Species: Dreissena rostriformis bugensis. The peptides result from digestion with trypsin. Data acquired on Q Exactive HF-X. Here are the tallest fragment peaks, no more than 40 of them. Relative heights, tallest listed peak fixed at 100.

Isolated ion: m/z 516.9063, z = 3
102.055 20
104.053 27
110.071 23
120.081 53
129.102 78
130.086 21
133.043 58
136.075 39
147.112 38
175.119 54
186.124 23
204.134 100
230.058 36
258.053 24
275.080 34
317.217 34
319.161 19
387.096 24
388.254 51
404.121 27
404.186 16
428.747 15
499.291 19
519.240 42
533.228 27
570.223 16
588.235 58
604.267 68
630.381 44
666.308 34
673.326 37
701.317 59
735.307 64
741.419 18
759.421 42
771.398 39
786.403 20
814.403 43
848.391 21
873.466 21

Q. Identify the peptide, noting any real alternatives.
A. {"DRDNSLLMAENDR": 0.99}

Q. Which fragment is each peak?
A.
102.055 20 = Imm-E
104.053 27 = Imm-M
110.071 23 = ?
120.081 53 = ?
129.102 78 = ?
130.086 21 = ?
133.043 58 = ?
136.075 39 = ?
147.112 38 = ?
175.119 54 = y1
186.124 23 = ?
204.134 100 = ?
230.058 36 = ?
258.053 24 = ?
275.080 34 = ?
317.217 34 = ?
319.161 19 = ?
387.096 24 = ?
388.254 51 = ?
404.121 27 = ?
404.186 16 = y3
428.747 15 = ?
499.291 19 = ?
519.240 42 = ?
533.228 27 = y4
570.223 16 = b5-H2O
588.235 58 = b5
604.267 68 = y5
630.381 44 = ?
666.308 34 = ?
673.326 37 = a6
701.317 59 = b6
735.307 64 = y6
741.419 18 = ?
759.421 42 = ?
771.398 39 = ?
786.403 20 = a7
814.403 43 = b7
848.391 21 = y7
873.466 21 = ?
Apparently also in the isolation window: C[+57.0215]NEIEAIGK/2 at m/z 517.25, with y1 147.112, y2 204.134, b2 275.080, y3 317.217, y4 388.254, b3 404.121, y6 630.381, y7 759.421, y8 873.466